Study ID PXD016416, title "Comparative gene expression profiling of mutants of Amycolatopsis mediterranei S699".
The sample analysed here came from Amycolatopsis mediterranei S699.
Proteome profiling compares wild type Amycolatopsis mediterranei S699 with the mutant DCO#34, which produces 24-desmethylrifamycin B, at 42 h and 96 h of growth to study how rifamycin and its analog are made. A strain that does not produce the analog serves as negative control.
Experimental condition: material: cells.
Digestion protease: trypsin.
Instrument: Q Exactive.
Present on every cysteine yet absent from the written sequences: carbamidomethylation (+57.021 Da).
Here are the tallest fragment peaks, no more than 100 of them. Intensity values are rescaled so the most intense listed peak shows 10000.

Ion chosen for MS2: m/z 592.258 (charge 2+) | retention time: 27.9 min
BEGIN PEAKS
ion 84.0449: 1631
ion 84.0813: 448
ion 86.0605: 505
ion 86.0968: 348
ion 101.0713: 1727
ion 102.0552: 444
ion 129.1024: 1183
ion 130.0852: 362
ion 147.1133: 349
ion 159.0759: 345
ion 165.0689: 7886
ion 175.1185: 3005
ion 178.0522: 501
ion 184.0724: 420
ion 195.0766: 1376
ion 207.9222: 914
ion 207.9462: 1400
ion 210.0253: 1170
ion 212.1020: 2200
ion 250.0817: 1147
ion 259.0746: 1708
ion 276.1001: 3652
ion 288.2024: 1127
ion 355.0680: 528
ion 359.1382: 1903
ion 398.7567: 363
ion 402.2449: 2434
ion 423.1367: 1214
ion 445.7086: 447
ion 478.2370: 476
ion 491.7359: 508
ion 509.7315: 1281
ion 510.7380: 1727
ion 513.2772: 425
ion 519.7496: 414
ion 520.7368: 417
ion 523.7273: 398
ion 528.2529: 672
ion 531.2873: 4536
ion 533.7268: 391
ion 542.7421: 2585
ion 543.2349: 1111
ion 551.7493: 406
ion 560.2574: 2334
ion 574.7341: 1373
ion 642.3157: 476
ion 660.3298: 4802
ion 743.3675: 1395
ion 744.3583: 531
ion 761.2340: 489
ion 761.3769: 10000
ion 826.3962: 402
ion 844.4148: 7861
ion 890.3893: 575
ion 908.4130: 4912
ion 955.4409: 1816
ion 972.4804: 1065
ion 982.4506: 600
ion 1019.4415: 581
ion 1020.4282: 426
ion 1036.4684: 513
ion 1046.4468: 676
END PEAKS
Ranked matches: {"M[Oxidation]QM[Oxidation]TEENLR": "99%"}
Molecular formula: C45H78N14O19S2
Cleavages seen: 8 of 8
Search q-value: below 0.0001
From protein: Transketolase (RAM_03325, A0A9R0NRC3)
Measured neutral mass: 1182.501 Da
Residues the ladder does not order: none
Fragment matches:
mz,ion
84.0449,imm E-H2O
86.0968,imm L/I
101.0713,imm Q
102.0552,imm E
175.1185,y(1)
212.1020,b(2)-CH4SO
259.0746,b(2)-NH3
276.1001,b(2)
288.2024,y(2)
359.1382,b(3)-CH4SO
402.2449,y(3)
423.1367,b(3)
445.7086,y(7)-H2O^2
509.7315,y(8)-H2O^2
513.2772,y(4)-H2O
531.2873,y(4)
560.2574,prec-CH4SO^2
642.3157,y(5)-H2O
660.3298,y(5)
743.3675,y(6)-H2O
761.3769,y(6)
844.4148,y(7)-CH4SO
908.4130,y(7)
1019.4415,y(8)-NH3
1036.4684,y(8)